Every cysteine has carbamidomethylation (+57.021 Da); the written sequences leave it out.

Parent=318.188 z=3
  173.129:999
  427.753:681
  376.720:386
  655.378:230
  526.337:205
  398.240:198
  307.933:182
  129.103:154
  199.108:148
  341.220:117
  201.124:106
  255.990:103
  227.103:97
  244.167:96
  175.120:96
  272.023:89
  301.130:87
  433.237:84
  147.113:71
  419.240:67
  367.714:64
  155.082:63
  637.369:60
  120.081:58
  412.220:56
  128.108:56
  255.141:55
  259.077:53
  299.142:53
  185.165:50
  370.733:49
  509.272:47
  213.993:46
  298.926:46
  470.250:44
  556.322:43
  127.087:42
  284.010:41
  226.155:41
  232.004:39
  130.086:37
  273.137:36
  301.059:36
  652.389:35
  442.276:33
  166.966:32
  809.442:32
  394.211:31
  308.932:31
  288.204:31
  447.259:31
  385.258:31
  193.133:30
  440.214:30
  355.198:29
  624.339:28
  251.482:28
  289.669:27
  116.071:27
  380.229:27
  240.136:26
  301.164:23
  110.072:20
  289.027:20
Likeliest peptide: SLPEKGPPK
Estimated confidence: 0.99
Elemental formula: C43H73N11O13
Backbone bonds with an ion: 7 of 8
Peak annotations: 147.11 -> y1, 244.17 -> y2, 341.22 -> y3, 398.24 -> y4, 526.34 -> y5, 655.38 -> y6, 376.72 -> y7 2+, 251.48 -> y7 3+, 201.12 -> b2, 355.20 -> b7 2+, 129.10 -> y1-H2O, 130.09 -> y1-NH3, 226.16 -> y2-H2O, 380.23 -> y4-H2O, 637.37 -> y6-H2O, 367.71 -> y7-H2O 2+, 173.13 -> a2, 127.09 -> int. GP-CO, 155.08 -> int. GP, 199.11 -> int. PE-CO, 227.10 -> int. PE, 412.22 -> int. PEKG, 509.27 -> int. PEKGP

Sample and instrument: Derived from Homo sapiens. Digest: trypsin. Fragment ions were generated by HCD.